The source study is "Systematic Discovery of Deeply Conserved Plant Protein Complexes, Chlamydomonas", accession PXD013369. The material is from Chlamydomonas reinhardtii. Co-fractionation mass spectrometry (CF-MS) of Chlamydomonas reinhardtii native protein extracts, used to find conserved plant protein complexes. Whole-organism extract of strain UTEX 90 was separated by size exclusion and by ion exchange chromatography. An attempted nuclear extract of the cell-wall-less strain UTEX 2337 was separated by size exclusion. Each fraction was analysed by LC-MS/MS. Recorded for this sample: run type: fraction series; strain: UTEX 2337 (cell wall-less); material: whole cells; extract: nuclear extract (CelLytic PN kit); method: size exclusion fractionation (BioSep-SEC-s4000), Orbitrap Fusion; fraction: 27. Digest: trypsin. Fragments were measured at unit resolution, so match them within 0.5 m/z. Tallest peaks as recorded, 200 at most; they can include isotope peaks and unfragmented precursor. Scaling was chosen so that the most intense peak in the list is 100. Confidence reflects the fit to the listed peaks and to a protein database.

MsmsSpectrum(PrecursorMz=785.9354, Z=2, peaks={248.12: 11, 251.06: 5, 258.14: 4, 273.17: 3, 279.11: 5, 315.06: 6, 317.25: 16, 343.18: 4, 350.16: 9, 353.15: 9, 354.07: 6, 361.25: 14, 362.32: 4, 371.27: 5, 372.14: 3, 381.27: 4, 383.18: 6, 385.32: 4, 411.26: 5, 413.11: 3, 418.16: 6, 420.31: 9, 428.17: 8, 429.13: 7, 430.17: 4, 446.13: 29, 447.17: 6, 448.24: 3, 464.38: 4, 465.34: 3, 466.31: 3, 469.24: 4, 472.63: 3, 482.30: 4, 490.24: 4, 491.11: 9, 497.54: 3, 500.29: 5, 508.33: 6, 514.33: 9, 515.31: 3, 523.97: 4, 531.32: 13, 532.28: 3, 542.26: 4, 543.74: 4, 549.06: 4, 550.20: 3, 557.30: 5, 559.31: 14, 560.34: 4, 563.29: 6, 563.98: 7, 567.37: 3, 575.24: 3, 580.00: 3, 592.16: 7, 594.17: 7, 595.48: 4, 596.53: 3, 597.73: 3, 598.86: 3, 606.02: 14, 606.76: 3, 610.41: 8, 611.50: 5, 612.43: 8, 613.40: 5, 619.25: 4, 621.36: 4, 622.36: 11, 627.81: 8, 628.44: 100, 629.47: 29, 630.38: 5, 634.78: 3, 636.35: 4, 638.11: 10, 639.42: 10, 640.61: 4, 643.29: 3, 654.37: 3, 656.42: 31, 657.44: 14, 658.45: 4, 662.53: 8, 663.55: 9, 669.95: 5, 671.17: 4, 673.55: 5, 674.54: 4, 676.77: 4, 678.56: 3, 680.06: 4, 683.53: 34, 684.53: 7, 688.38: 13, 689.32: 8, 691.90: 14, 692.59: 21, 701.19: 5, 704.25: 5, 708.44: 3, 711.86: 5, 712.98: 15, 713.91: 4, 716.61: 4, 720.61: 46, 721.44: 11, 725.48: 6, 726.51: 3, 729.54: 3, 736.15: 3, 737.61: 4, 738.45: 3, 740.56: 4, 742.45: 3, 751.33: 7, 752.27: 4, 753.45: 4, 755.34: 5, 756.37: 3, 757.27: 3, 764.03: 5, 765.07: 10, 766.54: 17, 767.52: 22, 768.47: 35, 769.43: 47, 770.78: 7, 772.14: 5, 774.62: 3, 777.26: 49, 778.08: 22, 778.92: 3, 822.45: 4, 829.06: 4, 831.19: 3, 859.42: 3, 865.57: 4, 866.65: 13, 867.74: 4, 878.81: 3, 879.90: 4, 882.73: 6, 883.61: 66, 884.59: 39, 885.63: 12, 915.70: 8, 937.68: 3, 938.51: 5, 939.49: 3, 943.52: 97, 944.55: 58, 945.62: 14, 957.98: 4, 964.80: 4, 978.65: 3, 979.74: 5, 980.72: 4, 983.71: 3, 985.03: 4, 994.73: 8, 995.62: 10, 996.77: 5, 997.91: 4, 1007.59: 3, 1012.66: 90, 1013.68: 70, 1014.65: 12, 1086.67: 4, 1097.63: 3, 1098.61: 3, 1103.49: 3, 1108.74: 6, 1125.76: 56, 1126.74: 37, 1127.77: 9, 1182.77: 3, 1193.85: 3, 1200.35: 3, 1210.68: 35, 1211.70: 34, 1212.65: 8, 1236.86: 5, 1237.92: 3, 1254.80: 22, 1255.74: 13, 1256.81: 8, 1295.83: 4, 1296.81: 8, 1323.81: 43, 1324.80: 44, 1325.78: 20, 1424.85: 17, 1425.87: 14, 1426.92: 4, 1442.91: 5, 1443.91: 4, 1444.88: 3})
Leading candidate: MGQEIEVRPGIITK
Confidence: high, 99%
Alternatives: none close
Calculated mass: 1569.8549 Da | Share of listed intensity explained: 59% | Bond coverage: 11 of 13 | Source protein: Elongation factor Tu, chloroplastic (CHLRE_02g098450v5, A8I232) | Precursor neutral mass: 1569.856 Da | Stretches of unproven order: V7-R8, P9-G10
Labelled peaks: y2 (248.12) | y3 (361.25) | y6 (628.44) | y8 (883.61) | y9 (1012.66) | y10 (1125.76) | y11 (1254.80) | y12^2 (691.90) | y13^2 (720.61) | b3 (317.25) | b4 (446.13) | b5 (559.31) | b6 (688.38) | b8 (943.52) | b10 (1097.63) | b11 (1210.68) | b11^2 (606.02) | b12 (1323.81) | b12^2 (662.53) | b13 (1424.85) | b13^2 (712.98) | y5-NH3 (514.33) | y6-H2O (610.41) | y7-H2O (766.54) | y7-NH3 (767.52) | y8-H2O (865.57) | y9-NH3 (995.62) | y10-NH3 (1108.74) | b4-H2O (428.17) | b5-NH3 (542.26) | b7-H2O (769.43) | y5 or a5 (531.32) | p-H2O^2 (777.26) | y3 iso1 (362.32) | b4 iso1 (447.17) | y5-NH3 iso1 (515.31) | b5 iso1 (560.34) | y6 iso1 (629.47) | y8 iso1 (884.59) | b8 iso1 (944.55) | y9-NH3 iso1 (996.77) | y9 iso1 (1013.68) | y10 iso1 (1126.74) | b11 iso1 (1211.70) | y11 iso1 (1255.74) | b12 iso1 (1324.80) | b13 iso1 (1425.87)